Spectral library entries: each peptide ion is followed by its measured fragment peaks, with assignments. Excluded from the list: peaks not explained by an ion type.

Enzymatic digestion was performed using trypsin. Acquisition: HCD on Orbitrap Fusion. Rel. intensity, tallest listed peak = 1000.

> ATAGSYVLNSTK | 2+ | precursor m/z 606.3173
```
- 129.102 = 384 y1-H2O
- 136.075 = 1000 imm. Y
- 145.096 = 562 a2
- 147.112 = 311 y1
- 155.081 = 542 b2-H2O
- 173.091 = 599 b2
- 226.117 = 381 b3-H2O
- 449.233 = 238 y4
- 562.317 = 402 y5
- 661.384 = 329 y6
- 824.445 = 398 y7
- 911.470 = 222 y8
- 968.498 = 564 y9
- 1039.535 = 468 y10
```
Assignment confidence: near certain, 99%

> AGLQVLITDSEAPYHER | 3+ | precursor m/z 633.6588
```
- 175.119 = 511 y1
- 242.149 = 627 b3
- 299.171 = 196 internal-GLQ
- 341.218 = 359 internal-LQV
- 370.208 = 293 b4
- 602.765 = 357 y10++
- 659.308 = 278 y11++
- 701.336 = 1000 y5
- 715.849 = 271 y12++
- 765.382 = 207 y13++
- 772.374 = 447 y6
- 901.419 = 213 y7
- 988.449 = 300 y8
- 1103.476 = 348 y9
- 1204.522 = 753 y10
- 1317.606 = 205 y11
```
Assignment confidence: near certain, 99%

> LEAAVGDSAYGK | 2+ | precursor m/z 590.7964
```
- 115.086 = 36 internal-AA-CO
- 129.101 = 302 y1-H2O
- 130.085 = 78 y1-NH3
- 136.075 = 251 imm. Y
- 143.081 = 81 internal-AA
- 143.117 = 89 internal-AV-CO
- 147.112 = 173 y1
- 159.075 = 53 internal-SA
- 171.112 = 72 internal-AV
- 173.091 = 65 internal-EA-CO
- 186.122 = 53 y2-H2O
- 201.086 = 68 internal-EA
- 204.133 = 160 y2
- 215.138 = 930 a2
- 242.148 = 72 internal-AAV
- 243.132 = 1000 b2
- 272.123 = 116 internal-EAA
- 314.169 = 506 b3
- 331.123 = 39 internal-GDSA
- 357.211 = 86 a4
- 367.195 = 219 y3
- 371.191 = 62 internal-EAAV
- 385.206 = 226 b4
- 438.233 = 64 y4
- 525.264 = 195 y5
- 640.291 = 89 y6
- 697.312 = 800 y7
- 796.379 = 448 y8
- 867.415 = 281 y9
- 938.452 = 703 y10
- 1049.476 = 46 y11-H2O
- 1067.492 = 78 y11
```
Assignment confidence: near certain, 99%

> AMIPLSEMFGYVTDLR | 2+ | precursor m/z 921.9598
```
- 175.090 = 549 a2
- 203.085 = 608 b2
- 288.203 = 1000 y2
- 298.176 = 326 internal-PLS
- 427.220 = 297 internal-PLSE
- 603.346 = 246 y5
- 764.379 = 488 y13++
- 766.415 = 229 y6
- 823.430 = 843 y7
- 970.499 = 618 y8
- 1101.537 = 375 y9
- 1317.614 = 784 y11
- 1527.747 = 935 y13
```
Assignment confidence: near certain, 99%

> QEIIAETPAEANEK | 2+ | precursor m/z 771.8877
```
- 130.085 = 144 y1-NH3
- 147.112 = 251 y1
- 185.127 = 149 internal-IA
- 201.085 = 114 internal-AE
- 215.138 = 153 internal-EI-CO
- 230.112 = 459 a2
- 240.096 = 474 b2-H2O
- 241.080 = 185 b2-NH3
- 243.132 = 115 internal-EI
- 258.107 = 1000 b2
- 258.143 = 127 y2-H2O
- 298.138 = 164 internal-PAE
- 353.180 = 469 b3-H2O
- 354.164 = 357 b3-NH3
- 371.190 = 714 b3
- 390.196 = 141 y3
- 461.233 = 260 y4
- 466.263 = 178 b4-H2O
- 467.248 = 222 b4-NH3
- 590.273 = 102 y5
- 758.362 = 698 y7
- 859.410 = 385 y8
- 970.437 = 90 y9-H2O
- 988.452 = 254 y9
- 1059.487 = 642 y10
- 1172.571 = 251 y11
- 1285.654 = 85 y12
- 1286.660 = 87 y12 M+1
```
Assignment confidence: near certain, 99%